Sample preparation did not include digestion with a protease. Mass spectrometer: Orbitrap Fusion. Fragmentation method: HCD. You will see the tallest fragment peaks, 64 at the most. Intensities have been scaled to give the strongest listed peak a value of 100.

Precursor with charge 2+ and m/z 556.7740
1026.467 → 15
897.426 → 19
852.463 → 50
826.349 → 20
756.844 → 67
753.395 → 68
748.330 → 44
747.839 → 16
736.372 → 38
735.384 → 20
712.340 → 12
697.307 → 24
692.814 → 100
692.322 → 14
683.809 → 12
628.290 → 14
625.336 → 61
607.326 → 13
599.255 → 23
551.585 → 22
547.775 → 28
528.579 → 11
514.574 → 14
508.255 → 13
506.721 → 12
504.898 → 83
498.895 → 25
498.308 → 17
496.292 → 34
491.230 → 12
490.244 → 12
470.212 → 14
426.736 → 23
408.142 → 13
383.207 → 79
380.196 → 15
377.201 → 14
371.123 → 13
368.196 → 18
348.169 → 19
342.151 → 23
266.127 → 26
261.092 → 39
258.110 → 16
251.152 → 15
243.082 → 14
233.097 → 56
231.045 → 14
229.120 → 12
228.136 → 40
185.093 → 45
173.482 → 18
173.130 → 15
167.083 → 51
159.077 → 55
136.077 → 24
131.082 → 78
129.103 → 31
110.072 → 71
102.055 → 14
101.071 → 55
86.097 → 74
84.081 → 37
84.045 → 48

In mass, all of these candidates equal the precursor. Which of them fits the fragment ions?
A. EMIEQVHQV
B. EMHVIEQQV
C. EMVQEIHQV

C: EMVQEIHQV. b and y ion matches: 4 for A, 3 for B and 8 for C.

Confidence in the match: almost certain, 99%
Identified fragments: 383.207 (y3); 496.292 (y4); 625.336 (y5); 753.395 (y6); 377.201 (y6++); 852.463 (y7); 426.736 (y7++); 261.092 (b2); 228.136 (y2-H2O); 229.120 (y2-NH3); 607.326 (y5-H2O); 735.384 (y6-H2O); 736.372 (y6-NH3); 368.196 (y6-H2O++); 243.082 (b2-H2O); 342.151 (b3-H2O); 470.212 (b4-H2O); 599.255 (b5-H2O); 712.340 (b6-H2O); 102.055 (a1); 233.097 (a2); 547.775 (precursor-H2O++); 251.152 (int IH); 258.110 (int QE); 266.127 (int HQ); 380.196 (int EIH); 508.255 (int QEIH); 84.045 (imm(E-H2O)); 86.097 (imm(L/I)); 101.071 (imm(Q)); 110.072 (imm(H))